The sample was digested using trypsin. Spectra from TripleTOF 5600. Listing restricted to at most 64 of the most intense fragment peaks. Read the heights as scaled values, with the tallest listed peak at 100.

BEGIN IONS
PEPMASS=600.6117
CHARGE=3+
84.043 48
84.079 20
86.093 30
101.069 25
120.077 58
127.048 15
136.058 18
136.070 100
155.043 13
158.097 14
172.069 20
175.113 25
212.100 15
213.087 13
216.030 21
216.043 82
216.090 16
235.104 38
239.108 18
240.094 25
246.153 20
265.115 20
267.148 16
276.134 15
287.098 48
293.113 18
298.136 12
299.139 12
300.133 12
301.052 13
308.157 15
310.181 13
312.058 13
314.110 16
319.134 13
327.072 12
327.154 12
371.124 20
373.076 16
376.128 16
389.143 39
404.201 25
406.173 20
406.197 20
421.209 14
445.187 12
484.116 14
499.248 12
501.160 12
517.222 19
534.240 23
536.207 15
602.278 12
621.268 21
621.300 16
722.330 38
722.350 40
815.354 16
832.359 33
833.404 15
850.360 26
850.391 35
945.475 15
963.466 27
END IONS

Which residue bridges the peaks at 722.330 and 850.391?
The gap is 128.061, which matches glutamine (Q), residue mass 128.059.

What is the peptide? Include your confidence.
GNDFFQQIQTSQC(+57.02)AR
Estimated confidence: 0.99

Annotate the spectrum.
- 246.153: y2+
- 534.240: y4+
- 621.268: y5+
- 722.330: y6+
- 850.391: y7+
- 963.466: y8+
- 172.069: b2+
- 287.098: b3+
- 517.222: y4-NH3+
- 832.359: y7-H2O+
- 945.475: y8-H2O+
- 155.043: b2-NH3+
- 376.128: int. SQC(+57.02)
- 84.043: imm. Q-NH3
- 86.093: imm. L/I
- 101.069: imm. Q

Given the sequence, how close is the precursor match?
Referenced to the computed m/z of 600.6092, the error is +4.2 ppm.

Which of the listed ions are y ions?
y2, y4, y5, y6, y7 and y8.